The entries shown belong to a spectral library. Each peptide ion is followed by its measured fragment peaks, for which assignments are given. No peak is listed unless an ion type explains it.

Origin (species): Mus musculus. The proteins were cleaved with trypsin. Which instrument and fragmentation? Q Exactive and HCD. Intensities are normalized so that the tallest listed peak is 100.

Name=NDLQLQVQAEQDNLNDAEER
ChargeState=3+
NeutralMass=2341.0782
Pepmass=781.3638
m/e          Abundance    Annotation
173.0911     6            internal AE-CO
175.1180     29           y1+
200.1019     5            internal QA
200.1385     10           internal QV-CO
201.0860     14           internal AE
202.0815     13           a2+
212.0654     5            b2-H2O+
213.0495     6            b2-NH3+
228.1333     23           internal QV
230.0764     58           b2+
240.0969     11           internal EQ-H2O
242.1489     38           internal LQ
244.0916     9            internal QD
258.1071     7            internal EQ
299.1697     5            internal VQA
304.1605     43           y2+
315.1644     11           a3+
325.1496     11           b3-H2O+
326.1336     12           b3-NH3+
329.1449     12           internal QAE
341.2172     6            internal LQV
343.1601     65           b3+
356.1920     6            internal QVQ
357.1765     8            internal DLQ
358.1347     7            internal QDN
370.2082     9            internal QLQ
433.2034     16           y3+
444.1704     5            internal AEQD
453.2074     5            b4-H2O+
454.1916     20           b4-NH3+
457.2028     5            internal QAEQ
469.2766     7            internal QLQV
471.2185     39           b4+
504.2398     64           y4+
567.2767     7            b5-NH3+
584.3025     34           b5+
593.2572     6            y10-H2O++
619.2668     35           y5+
695.3359     8            b6-NH3+
712.3602     14           b6+
715.2983     5            y6-H2O+
716.2846     11           y6-NH3+
733.3084     100          y6+
757.3265     8            y13-H2O++
794.4056     6            b7-NH3+
811.4308     15           b7+
846.3944     32           y7+
871.3863     5            y15-NH3++
943.4093     10           y8-NH3+
960.4341     45           y8+
1058.4365    11           y9-NH3+
1075.4622    45           y9+
1185.5078    6            y10-H2O+
1186.4902    19           y10-NH3+
1203.5173    31           y10+
1315.5430    5            y11-NH3+
1332.5624    16           y11+
1386.5735    9            y12-NH3+
1403.5988    23           y12+
1514.6221    7            y13-NH3+
1531.6532    7            y13+
Conf.: 99%